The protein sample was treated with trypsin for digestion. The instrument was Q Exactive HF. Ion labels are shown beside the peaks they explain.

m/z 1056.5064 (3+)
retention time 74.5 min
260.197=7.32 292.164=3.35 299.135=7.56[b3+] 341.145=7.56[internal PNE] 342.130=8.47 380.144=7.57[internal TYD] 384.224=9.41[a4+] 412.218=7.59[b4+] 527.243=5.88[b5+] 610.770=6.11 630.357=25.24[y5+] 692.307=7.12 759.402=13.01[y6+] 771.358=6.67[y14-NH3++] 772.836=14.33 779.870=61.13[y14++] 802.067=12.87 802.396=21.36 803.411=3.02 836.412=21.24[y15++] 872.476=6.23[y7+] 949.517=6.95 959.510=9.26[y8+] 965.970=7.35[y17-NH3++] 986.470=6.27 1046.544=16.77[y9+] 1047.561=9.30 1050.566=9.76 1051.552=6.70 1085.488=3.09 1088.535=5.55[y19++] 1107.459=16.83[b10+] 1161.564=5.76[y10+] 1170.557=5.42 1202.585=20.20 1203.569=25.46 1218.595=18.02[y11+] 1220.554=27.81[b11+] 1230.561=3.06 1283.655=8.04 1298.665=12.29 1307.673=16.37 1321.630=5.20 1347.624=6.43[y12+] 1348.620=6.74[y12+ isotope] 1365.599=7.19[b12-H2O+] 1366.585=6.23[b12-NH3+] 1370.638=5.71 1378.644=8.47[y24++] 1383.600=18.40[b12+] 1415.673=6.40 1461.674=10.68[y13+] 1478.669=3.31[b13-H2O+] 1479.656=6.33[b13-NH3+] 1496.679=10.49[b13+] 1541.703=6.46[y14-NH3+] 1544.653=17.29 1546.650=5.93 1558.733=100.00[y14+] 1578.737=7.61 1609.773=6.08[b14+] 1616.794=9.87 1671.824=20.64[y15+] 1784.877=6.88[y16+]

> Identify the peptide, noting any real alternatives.
SPNIDNSTYDLYILPNEGDSSIEPETKR
Confidence: firm

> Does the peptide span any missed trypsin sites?
Yes, 1: after K27.

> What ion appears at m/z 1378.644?
It is y24++ at m/z 1378.644: the last 24 residues (DNSTYDLYILPNEGDSSIEPETKR), charge 2+.